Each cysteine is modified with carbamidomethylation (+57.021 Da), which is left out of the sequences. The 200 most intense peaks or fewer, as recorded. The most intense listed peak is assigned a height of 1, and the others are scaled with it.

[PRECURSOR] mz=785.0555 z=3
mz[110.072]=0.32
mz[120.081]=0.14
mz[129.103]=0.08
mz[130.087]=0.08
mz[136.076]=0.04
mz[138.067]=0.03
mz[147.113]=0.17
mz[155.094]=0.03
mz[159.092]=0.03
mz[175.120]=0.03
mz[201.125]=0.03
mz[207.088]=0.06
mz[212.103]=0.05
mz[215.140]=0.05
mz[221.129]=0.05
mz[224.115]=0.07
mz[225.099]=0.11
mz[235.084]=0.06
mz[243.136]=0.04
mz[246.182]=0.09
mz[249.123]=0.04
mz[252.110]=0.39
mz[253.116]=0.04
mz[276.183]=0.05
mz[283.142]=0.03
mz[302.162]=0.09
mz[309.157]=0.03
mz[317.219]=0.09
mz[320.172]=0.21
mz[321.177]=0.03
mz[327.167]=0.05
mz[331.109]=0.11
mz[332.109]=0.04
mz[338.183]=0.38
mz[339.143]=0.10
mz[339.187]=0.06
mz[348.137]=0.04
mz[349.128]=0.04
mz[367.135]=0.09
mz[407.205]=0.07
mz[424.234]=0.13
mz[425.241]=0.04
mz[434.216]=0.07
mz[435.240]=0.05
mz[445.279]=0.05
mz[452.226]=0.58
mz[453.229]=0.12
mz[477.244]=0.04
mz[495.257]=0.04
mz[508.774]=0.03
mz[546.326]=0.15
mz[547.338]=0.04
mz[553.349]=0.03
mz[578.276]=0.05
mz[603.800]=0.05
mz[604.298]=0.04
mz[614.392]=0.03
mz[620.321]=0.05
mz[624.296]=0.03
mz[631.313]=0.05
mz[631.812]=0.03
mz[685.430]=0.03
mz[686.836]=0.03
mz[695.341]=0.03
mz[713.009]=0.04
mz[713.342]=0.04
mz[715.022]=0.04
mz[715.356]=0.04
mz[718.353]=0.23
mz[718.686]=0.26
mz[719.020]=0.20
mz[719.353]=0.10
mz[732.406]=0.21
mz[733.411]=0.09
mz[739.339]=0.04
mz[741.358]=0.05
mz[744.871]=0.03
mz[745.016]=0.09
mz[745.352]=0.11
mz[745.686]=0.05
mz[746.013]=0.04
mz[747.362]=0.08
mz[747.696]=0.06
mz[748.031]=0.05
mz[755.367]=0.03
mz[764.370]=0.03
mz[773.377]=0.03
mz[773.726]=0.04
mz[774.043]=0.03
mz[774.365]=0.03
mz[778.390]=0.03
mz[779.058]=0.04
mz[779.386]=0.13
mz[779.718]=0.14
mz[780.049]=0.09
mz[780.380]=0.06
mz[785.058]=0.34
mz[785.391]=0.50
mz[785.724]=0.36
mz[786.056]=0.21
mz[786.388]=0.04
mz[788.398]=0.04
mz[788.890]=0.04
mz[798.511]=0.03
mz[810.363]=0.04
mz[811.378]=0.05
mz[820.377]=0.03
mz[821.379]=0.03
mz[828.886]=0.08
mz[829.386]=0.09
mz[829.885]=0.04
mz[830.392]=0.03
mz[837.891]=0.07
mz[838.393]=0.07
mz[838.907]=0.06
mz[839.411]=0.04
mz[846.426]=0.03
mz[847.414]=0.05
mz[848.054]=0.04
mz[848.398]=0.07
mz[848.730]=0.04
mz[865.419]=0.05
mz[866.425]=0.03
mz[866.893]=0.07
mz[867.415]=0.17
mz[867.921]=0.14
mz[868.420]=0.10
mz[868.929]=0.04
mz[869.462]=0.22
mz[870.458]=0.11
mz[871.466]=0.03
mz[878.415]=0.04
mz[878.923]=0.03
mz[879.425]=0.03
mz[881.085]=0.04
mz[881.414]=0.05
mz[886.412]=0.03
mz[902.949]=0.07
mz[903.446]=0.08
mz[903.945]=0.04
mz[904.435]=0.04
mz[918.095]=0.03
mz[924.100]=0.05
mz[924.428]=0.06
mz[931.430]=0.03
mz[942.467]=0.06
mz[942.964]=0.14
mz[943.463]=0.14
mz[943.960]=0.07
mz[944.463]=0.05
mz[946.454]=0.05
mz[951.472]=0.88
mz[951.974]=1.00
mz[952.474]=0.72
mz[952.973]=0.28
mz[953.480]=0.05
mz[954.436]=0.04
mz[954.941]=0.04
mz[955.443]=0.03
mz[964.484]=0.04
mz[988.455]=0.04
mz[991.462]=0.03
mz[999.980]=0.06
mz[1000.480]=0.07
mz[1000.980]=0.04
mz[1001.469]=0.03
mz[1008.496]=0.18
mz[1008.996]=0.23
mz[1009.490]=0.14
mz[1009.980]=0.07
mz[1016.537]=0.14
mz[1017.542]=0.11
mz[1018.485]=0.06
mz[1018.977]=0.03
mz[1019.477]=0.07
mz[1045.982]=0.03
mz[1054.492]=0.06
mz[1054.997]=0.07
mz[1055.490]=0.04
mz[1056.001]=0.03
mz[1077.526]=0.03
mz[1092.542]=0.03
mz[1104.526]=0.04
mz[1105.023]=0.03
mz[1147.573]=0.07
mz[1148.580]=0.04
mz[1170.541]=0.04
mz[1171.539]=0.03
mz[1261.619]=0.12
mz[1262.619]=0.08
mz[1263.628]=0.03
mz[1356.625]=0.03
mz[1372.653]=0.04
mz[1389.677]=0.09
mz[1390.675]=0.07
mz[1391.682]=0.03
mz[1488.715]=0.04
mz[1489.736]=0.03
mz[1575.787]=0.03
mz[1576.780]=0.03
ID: LSHNPAGTSVQNMFHWTQAVK - confident, 99%
Calculated monoisotopic mass: 2352.1433 Da; Precursor error: +0.6 ppm; Explained intensity: 78%; Bond coverage: 20 of 20; From protein: Gastric triacylglycerol lipase (LIPF, P07098); Protein positions: 279-299; Species: Homo sapiens; Neutral mass: 2352.145 Da; Residues whose order the peaks leave open: none
Marked peaks: 110.07 imm H; 120.08 imm F; 129.10 y1-H2O; 130.09 y1-NH3; 147.11 y1; 159.09 imm W; 201.13 b2; 207.09 SH-H2O internal; 212.10 NP internal; 224.12 HN-CO internal; 225.10 SH internal; 246.18 y2; 252.11 HN internal; 253.12 HN internal isotope; 283.14 NPA internal; 317.22 y3; 320.17 b3-H2O; 321.18 b3-H2O isotope; 327.17 PAGT internal; 338.18 b3; 339.14 SHN internal; 339.19 b3 isotope; 424.23 a4; 425.24 a4 isotope; 434.22 b4-H2O; 435.24 y7++; 445.28 y4; 452.23 b4; 453.23 b4 isotope; 508.77 y8++; 546.33 y5; 603.80 b12++; 604.30 b12++ isotope; 620.32 b6; 631.31 y10++; 631.81 y10++ isotope; 686.84 y11-NH3++; 695.34 y11++; 718.35 y19+++; 718.69 y19+++ isotope; 719.02 y19+++ 2nd isotope; 719.35 y19+++ 3rd isotope; 732.41 y6; 733.41 y6 isotope; 744.87 y12++; 747.36 y20+++; 747.70 y20+++ isotope; 748.03 y20+++ 2nd isotope; 778.39 b8; 779.06 parent-H2O+++; 779.39 parent-NH3+++; 779.72 parent-NH3+++ isotope; 780.05 parent-NH3+++ 2nd isotope; 780.38 parent-NH3+++ 3rd isotope; 785.06 parent+++; 785.39 parent+++ isotope; 785.72 parent+++ 2nd isotope; 786.06 parent+++ 3rd isotope; 788.40 y13++; 811.38 b15++; 838.91 y14++; 839.41 y14++ isotope; 847.41 b9-H2O; 865.42 b9; 866.43 b9 isotope; 867.42 y15++; 867.92 y15++ isotope; 868.42 y15++ 2nd isotope; 868.93 y15++ 3rd isotope; 869.46 y7; 870.46 y7 isotope; 871.47 y7 2nd isotope; 902.95 y16++; 903.45 y16++ isotope; 903.95 y16++ 2nd isotope; 904.44 b16++; 942.47 y17-H2O++; 942.96 y17-NH3++; 943.46 y17-NH3++ isotope; 943.96 y17-NH3++ 2nd isotope; 944.46 y17-NH3++ 3rd isotope; 951.47 y17++; 951.97 y17++ isotope; 952.47 y17++ 2nd isotope; 952.97 y17++ 3rd isotope; 964.48 b10; 999.98 y18-NH3++; 1000.48 y18-NH3++ isotope; 1000.98 y18-NH3++ 2nd isotope; 1008.50 y18++; 1009.00 y18++ isotope; 1009.49 y18++ 2nd isotope; 1016.54 y8; 1017.54 y8 isotope; 1045.98 b19-NH3++; 1054.49 b19++; 1055.00 b19++ isotope; 1055.49 b19++ 2nd isotope; 1056.00 b19++ 3rd isotope; 1092.54 b11; 1147.57 y9; 1148.58 y9 isotope; 1261.62 y10; 1262.62 y10 isotope; 1263.63 y10 2nd isotope; 1372.65 y11-NH3; 1389.68 y11; 1390.68 y11 isotope; 1391.68 y11 2nd isotope; 1575.79 y13; 1576.78 y13 isotope

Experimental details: Sample species: Homo sapiens. Fragmented by HCD.